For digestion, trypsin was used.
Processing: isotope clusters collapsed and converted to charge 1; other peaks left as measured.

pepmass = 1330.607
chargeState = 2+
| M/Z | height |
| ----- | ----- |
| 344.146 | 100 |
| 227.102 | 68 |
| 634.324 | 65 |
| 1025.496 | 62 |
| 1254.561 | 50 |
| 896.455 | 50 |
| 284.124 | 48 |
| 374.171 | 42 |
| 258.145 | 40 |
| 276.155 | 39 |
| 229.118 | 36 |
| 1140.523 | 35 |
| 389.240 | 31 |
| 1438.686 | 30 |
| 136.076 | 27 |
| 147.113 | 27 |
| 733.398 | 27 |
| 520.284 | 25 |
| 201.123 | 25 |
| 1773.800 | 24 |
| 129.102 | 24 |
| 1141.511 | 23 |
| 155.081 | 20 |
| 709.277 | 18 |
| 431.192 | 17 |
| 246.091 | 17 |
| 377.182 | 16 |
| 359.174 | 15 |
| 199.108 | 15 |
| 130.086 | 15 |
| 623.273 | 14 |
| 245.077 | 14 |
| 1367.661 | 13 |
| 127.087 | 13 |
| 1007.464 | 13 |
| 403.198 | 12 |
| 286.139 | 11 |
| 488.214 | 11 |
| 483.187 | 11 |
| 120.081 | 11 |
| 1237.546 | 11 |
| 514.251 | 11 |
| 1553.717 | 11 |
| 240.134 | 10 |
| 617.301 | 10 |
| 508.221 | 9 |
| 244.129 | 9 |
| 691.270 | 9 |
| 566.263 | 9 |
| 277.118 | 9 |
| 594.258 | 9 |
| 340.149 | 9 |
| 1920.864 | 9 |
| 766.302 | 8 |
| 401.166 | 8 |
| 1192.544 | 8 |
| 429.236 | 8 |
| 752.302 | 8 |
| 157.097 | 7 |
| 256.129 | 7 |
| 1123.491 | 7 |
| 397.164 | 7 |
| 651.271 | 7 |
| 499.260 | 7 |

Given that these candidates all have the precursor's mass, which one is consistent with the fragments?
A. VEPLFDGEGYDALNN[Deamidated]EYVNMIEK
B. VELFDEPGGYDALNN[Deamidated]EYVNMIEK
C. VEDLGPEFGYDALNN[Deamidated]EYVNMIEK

VEDLGPEFGYDALNN[Deamidated]EYVNMIEK, listed as C. b and y ions matched in the spectrum: 15 for A, 15 for B and 18 for C.

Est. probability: 0.98
Annotated peaks: 120.08 -> imm F, 127.09 -> internal GP-28, 129.10 -> y1-18, 130.09 -> y1-17, 136.08 -> imm Y, 147.11 -> y1, 155.08 -> internal GP, 199.11 -> internal PE-28, 201.12 -> a2, 227.10 -> internal PE, 229.12 -> b2, 245.08 -> internal ED, 246.09 -> internal NM, 258.15 -> y2-18, 276.16 -> y2, 277.12 -> internal EF, 284.12 -> internal GPE, 286.14 -> internal DLG, 344.15 -> b3, 359.17 -> internal NMI, 374.17 -> internal PEF, 377.18 -> internal YVN, 389.24 -> y3, 431.19 -> internal GPEF, 483.19 -> internal FGYD, 488.21 -> internal NMIE, 508.22 -> internal YVNM, 514.25 -> b5, 520.28 -> y4, 594.26 -> internal PEFGY, 617.30 -> y5-17, 634.32 -> y5, 733.40 -> y6, 896.46 -> y7, 1025.50 -> y8, 1123.49 -> y9-17, 1140.52 -> y9, 1237.55 -> y10-17, 1254.56 -> y10, 1367.66 -> y11, 1438.69 -> y12, 1553.72 -> y13, 1773.80 -> y15, 1920.86 -> y16